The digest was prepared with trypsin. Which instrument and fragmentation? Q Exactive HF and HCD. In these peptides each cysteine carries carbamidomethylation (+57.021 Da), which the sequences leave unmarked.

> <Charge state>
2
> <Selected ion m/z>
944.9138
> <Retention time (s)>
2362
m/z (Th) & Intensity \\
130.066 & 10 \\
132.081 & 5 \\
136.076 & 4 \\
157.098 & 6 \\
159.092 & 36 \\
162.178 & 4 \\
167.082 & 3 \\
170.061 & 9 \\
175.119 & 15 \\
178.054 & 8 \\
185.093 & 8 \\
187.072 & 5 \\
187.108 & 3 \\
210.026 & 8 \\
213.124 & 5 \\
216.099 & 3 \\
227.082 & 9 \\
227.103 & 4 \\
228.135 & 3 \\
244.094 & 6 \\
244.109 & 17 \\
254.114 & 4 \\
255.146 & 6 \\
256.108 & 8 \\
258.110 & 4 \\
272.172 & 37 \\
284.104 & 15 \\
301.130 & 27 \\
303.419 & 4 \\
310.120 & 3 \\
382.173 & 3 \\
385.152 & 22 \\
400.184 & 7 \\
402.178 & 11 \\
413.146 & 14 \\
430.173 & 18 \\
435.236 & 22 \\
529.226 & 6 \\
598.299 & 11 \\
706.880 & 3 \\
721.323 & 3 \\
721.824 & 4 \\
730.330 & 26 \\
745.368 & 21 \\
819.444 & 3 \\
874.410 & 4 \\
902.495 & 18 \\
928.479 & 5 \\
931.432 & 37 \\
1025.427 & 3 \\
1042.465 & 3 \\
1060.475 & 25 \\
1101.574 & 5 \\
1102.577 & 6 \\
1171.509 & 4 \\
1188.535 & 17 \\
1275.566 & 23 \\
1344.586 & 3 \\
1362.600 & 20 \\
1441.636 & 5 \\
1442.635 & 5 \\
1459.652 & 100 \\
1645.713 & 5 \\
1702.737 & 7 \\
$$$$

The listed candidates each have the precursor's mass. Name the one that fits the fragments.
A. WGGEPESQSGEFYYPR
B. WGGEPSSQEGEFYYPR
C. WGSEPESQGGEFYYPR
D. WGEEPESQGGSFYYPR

B, that is, WGGEPSSQEGEFYYPR. Matched b and y ions by option: 15 for A, 18 for B, 10 for C and 8 for D.

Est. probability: 99%
Identified fragments: 136.08 is Y immonium; 157.10 is PS-CO internal; 159.09 is W immonium; 167.08 is PS-H2O internal; 175.12 is y1; 185.09 is PS internal; 187.07 is GE internal; 216.10 is SQ internal; 227.10 is EP internal; 244.09 is GGE internal; 244.11 is b2; 255.15 is y2-NH3; 258.11 is QE internal; 272.17 is y2; 301.13 is b3; 400.18 is PSSQ internal; 402.18 is a4; 430.17 is b4; 435.24 is y3; 529.23 is PSSQE internal; 598.30 is y4; 721.32 is y12-H2O++; 721.82 is y12-H2O++ isotope; 730.33 is y12++; 745.37 is y5; 874.41 is y6; 931.43 is y7; 1042.47 is y8-H2O; 1060.48 is y8; 1171.51 is y9-NH3; 1188.54 is y9; 1275.57 is y10; 1344.59 is y11-H2O; 1362.60 is y11; 1441.64 is y12-H2O; 1442.64 is y12-NH3; 1459.65 is y12; 1645.71 is y14; 1702.74 is y15